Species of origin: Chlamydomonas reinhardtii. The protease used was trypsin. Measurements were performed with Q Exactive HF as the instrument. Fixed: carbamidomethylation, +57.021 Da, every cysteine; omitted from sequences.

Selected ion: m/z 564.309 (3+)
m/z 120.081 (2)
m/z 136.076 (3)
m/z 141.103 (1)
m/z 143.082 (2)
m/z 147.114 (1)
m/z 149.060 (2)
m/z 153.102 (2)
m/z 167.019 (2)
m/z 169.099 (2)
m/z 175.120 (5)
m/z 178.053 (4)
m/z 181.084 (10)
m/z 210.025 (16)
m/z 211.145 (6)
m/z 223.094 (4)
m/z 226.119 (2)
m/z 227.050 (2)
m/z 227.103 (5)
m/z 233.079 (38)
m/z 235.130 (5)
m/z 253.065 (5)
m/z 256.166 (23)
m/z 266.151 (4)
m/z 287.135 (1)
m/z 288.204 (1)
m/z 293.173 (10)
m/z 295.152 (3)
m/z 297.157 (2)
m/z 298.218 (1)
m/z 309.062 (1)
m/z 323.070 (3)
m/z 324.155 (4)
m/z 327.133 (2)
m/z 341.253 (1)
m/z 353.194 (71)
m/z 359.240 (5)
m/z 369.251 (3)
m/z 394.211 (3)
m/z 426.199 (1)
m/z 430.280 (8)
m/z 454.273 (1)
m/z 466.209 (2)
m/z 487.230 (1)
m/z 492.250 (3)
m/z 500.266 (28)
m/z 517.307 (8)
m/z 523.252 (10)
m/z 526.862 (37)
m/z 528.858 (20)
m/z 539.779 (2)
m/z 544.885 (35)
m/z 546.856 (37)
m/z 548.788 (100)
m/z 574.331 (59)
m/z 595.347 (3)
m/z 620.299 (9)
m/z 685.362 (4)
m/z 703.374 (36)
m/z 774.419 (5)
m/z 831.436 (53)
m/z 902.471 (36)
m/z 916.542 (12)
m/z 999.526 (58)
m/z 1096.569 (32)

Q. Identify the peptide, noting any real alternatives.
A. AALLPEPPAGAEGSAAIR
Match probability: 0.99

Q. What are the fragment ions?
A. {"175.120": "y1", "288.204": "y2", "359.240": "y3", "430.280": "y4", "517.307": "y5", "574.331": "y6", "703.374": "y7", "774.419": "y8", "831.436": "y9", "902.471": "y10", "999.526": "y11", "500.266": "y11++", "1096.569": "y12", "548.788": "y12++", "143.082": "b2", "256.166": "b3", "369.251": "b4", "595.347": "b6", "685.362": "y7-H2O", "341.253": "a4", "141.103": "internal PA-CO", "169.099": "internal PA", "211.145": "internal LP", "226.119": "internal PAG", "227.103": "internal PE", "266.151": "internal PPA", "287.135": "internal GSAA", "297.157": "internal PAGA", "324.155": "internal PEP", "394.211": "internal PPAGA", "426.199": "internal PAGAE", "492.250": "internal PEPPA", "523.252": "internal PPAGAE"}

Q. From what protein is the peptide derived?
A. UBX domain-containing protein (CHLRE_03g200100v5, A0A2K3DZI1), residues 425 to 442.